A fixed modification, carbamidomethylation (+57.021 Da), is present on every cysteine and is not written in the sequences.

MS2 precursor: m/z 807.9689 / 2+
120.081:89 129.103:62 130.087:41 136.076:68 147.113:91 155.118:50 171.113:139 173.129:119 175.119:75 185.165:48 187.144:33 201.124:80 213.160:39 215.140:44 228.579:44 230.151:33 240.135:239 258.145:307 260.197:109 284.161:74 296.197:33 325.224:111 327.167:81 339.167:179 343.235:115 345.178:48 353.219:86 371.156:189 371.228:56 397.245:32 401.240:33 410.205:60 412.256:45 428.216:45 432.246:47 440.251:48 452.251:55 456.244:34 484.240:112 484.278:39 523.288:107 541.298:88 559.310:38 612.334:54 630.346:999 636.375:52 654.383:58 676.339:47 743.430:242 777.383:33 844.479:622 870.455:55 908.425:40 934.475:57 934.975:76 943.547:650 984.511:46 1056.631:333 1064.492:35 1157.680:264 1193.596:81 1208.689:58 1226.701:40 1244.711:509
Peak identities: 147.113 is y1, 260.197 is y2, 432.246 is y4, 630.346 is y6, 743.430 is y7, 844.479 is y8, 943.547 is y9, 1056.631 is y10, 1157.680 is y11, 1244.711 is y12, 171.113 is b2, 258.145 is b3, 371.228 is b4, 559.310 is b6, 129.103 is y1-H2O, 130.087 is y1-NH3, 612.334 is y6-H2O, 1226.701 is y12-H2O, 240.135 is b3-H2O, 353.219 is b4-H2O, 440.251 is b5-H2O, 541.298 is b6-H2O, 654.383 is b7-H2O, 230.151 is a3, 343.235 is a4, 173.129 is int(SI-CO), 185.165 is int(LV-CO), 187.144 is int(TL-CO), 201.124 is int(SI), 213.160 is int(LV), 215.140 is int(TL), 345.178 is int(GSIS), 371.156 is int(PTGD), 401.240 is int(STLV), 484.240 is int(PTGDI)
Match: LGSISTLVTLPTGDIK
Est. probability: 99%
Other contenders: none found
Molecular formula: C72H127N17O24; Calculated mass: 1613.9240 Da; Intensity explained: 77%; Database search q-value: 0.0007; Source protein: Centrosomal protein of 68 kDa (CEP68, Q76N32); Position in protein: 499-514; Measured neutral mass: 1613.923 Da; Specificity: one end was not made by the enzyme

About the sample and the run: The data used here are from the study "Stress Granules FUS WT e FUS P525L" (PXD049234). Sample species: Homo sapiens. The protease used was trypsin. Tandem mass spectra were obtained on Orbitrap Exploris 480 by means of HCD fragmentation.